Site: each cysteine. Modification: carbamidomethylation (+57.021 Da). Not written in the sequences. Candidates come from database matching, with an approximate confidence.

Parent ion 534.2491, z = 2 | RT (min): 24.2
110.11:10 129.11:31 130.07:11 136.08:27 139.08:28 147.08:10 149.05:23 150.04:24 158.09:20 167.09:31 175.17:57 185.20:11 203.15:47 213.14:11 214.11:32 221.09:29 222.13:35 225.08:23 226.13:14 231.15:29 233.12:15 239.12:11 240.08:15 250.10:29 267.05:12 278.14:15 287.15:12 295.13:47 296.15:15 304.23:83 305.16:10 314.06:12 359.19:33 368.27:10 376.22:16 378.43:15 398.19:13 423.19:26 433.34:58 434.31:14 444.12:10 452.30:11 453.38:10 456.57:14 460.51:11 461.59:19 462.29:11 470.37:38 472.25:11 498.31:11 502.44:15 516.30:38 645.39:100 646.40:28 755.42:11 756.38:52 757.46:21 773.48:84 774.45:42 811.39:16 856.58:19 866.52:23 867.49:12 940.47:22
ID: M(+15.99)M(+15.99)QIVEER [very strong, 99%]
PTMs: oxidation on M1 and oxidation on M2 | Molecular formula: C42H74N12O16S2 | Calculated monoisotopic mass: 1066.4787 Da | Matched intensity: 36% | Bond coverage: 5 of 7 | From protein: RNA-editing substrate-binding complex 8 protein HEAT repeats domain-containing protein (Tb10.6k15.0150, Q389W4) | Protein positions: 212-219 | Protein's organism: Trypanosoma brucei | Order taken from the database: I4-V5
Explained peaks:
110.11 10 ?
129.11 31 ?
130.07 11 ?
136.08 27 ?
139.08 28 ?
147.08 10 ?
149.05 23 ?
150.04 24 ?
158.09 20 ?
167.09 31 ?
175.17 57 y1
185.20 11 ?
203.15 47 ?
213.14 11 ?
214.11 32 ?
221.09 29 ?
222.13 35 ?
225.08 23 ?
226.13 14 ?
231.15 29 ?
233.12 15 ?
239.12 11 ?
240.08 15 ?
250.10 29 ?
267.05 12 a2
278.14 15 ?
287.15 12 y2-NH3
295.13 47 b2
296.15 15 ?
304.23 83 y2
305.16 10 ?
314.06 12 ?
359.19 33 ?
368.27 10 ?
376.22 16 ?
378.43 15 ?
398.19 13 ?
423.19 26 b3
433.34 58 y3
434.31 14 y3 M+1
444.12 10 ?
452.30 11 ?
453.38 10 ?
456.57 14 ?
460.51 11 ?
461.59 19 ?
462.29 11 ?
470.37 38 ?
472.25 11 ?
498.31 11 ?
502.44 15 ?
516.30 38 ?
645.39 100 y5
646.40 28 y5 M+1
755.42 11 y6-H2O
756.38 52 ?
757.46 21 ?
773.48 84 y6
774.45 42 y6 M+1
811.39 16 ?
856.58 19 ?
866.52 23 ?
867.49 12 ?
940.47 22 ?

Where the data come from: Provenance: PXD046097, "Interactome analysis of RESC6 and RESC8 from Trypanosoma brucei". Species sampled: Trypanosoma brucei. The enzyme used for digestion was trypsin. Run on Orbitrap Fusion Lumos, fragmented with HCD. Fragment m/z values are accurate only to about 0.5.